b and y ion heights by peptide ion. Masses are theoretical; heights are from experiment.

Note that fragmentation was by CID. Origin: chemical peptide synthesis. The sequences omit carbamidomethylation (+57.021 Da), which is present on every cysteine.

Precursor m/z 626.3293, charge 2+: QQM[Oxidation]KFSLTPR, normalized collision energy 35
257.124 | 6 b2
272.172 | 25 y2
373.219 | 25 y3
424.753 | 19 y7++
440.223 | 19 b7++
486.303 | 12 y4
498.271 | 19 y8++
532.255 | 12 b4
539.273 | 12 b9++
562.300 | 100 y9++
573.336 | 50 y5
720.404 | 31 y6
848.499 | 12 y7
980.487 | 6 b8
995.534 | 12 y8
1077.540 | 6 b9

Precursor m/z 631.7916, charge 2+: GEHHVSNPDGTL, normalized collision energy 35
233.150 | 2 y2
324.130 | 2 b3
429.696 | 1 b8++
461.189 | 4 b4
487.210 | 12 b9++
502.251 | 38 y5
515.720 | 7 b10++
538.760 | 4 y10++
560.258 | 12 b5
566.244 | 100 b11++
603.281 | 1 y11++
616.294 | 6 y6
647.290 | 5 b6
703.326 | 4 y7
761.333 | 37 b7
802.394 | 2 y8
858.385 | 1 b8
939.453 | 1 y9
973.412 | 8 b9
1030.434 | 5 b10

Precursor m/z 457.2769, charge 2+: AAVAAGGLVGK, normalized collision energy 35
143.081 | 5 b2
147.113 | 1 y1
204.134 | 25 y2
242.150 | 30 b3
303.203 | 10 y3
313.187 | 31 b4
384.224 | 65 b5
386.240 | 70 y9++
416.287 | 4 y4
421.758 | 1 y10++
441.246 | 15 b6
473.308 | 17 y5
498.267 | 3 b7
530.330 | 100 y6
601.367 | 69 y7
611.351 | 11 b8
672.404 | 78 y8
710.420 | 44 b9
767.441 | 6 b10
771.472 | 29 y9